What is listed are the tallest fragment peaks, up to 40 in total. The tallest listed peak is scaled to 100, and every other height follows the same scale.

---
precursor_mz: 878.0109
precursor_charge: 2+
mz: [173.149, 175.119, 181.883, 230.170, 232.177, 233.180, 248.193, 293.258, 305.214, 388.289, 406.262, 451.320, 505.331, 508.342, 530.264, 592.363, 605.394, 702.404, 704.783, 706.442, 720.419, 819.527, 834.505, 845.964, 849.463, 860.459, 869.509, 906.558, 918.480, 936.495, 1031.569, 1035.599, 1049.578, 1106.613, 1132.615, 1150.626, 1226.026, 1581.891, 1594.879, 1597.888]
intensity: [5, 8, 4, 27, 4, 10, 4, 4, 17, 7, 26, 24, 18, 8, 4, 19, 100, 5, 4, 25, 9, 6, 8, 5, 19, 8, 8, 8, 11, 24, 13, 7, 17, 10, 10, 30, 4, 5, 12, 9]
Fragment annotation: 451.32: y1; 508.34: y2; 605.39: y3; 706.44: y4; 819.53: y5; 906.56: y6; 1035.60: y7; 406.26: b1; 505.33: b2; 592.36: b3; 720.42: b4; 849.46: b5; 936.50: b6; 1049.58: b7; 1150.63: b8; 702.40: b4-H2O; 918.48: b6-H2O; 1031.57: b7-H2O; 1132.62: b8-H2O; 305.21: cleaved tag
Rank 1: [TMTpro]-TVSQESLTPGK[TMTpro] - 99%
Chemical formula: C64[13C]14H133N15[15N]4O25
Theoretical neutral mass: 1754.0071 Da
Error: +0.1 ppm
Intensity explained: 72%
Bonds covered: 10 of 10
Protein: Nexilin (Nexn, Q7TPW1)
Residues: 294-304
Species: Mus musculus
Measured neutral mass: 1754.007 Da
Stretches of unproven order: none

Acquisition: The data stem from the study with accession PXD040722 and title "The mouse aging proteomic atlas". Taxon: Mus musculus. The sample: strain: C57BL/6J; genotype: wild type; mixed in run: ages 6, 15, 24 and 30 months. Digested with trypsin. Tandem mass spectra were obtained on Orbitrap Fusion Lumos.